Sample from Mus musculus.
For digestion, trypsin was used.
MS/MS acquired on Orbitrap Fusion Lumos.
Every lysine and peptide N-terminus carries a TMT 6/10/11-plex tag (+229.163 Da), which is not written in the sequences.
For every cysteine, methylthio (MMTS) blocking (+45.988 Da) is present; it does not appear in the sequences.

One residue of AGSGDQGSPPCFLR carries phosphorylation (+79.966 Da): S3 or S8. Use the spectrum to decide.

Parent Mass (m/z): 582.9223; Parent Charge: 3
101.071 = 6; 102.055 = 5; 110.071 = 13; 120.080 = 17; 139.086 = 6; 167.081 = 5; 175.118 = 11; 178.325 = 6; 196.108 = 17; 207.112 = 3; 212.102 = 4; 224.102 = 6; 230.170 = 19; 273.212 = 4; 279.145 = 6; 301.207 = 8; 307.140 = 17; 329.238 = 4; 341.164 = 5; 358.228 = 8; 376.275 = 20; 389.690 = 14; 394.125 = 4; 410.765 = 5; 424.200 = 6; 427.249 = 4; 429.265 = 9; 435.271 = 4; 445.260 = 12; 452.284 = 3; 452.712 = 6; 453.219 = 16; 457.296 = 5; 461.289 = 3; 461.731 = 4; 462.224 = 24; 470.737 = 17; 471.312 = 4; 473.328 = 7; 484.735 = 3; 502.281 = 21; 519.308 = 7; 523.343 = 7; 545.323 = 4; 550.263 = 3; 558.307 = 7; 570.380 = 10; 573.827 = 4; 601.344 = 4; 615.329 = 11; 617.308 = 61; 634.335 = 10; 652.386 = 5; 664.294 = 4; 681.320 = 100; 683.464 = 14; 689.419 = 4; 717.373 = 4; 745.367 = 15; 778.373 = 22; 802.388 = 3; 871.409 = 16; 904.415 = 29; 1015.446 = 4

Site = S8; peptide = AGSGDQGS[+79.9663]PPCFLR. Agreement with b4 at 502.281, b5 at 617.308 and b6 at 745.367 is found for S8 but not for S3.

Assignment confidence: confident
What each peak is: 681.320 [y5], 617.308 [b5], 904.415 [y8-H3PO4], 778.373 [y6], 502.281 [b4], 230.170 [cleaved tag], 120.080 [imm(F)], 871.409 [b8-H3PO4], 745.367 [b6], 389.690 [y6++], 445.260 [b3], 175.118 [y1], 358.228 [b2], 301.207 [b1], 101.071 [imm(Q)], 452.712 [y8-H3PO4++], 424.200 [y7-H3PO4++], 341.164 [y5++], 394.125 [PCF internal], 435.271 [y3], 664.294 [y5-NH3], 717.373 [a6], 273.212 [a1], 427.249 [b3-H2O], 550.263 [precursor-H3PO4+++], 802.388 [b7]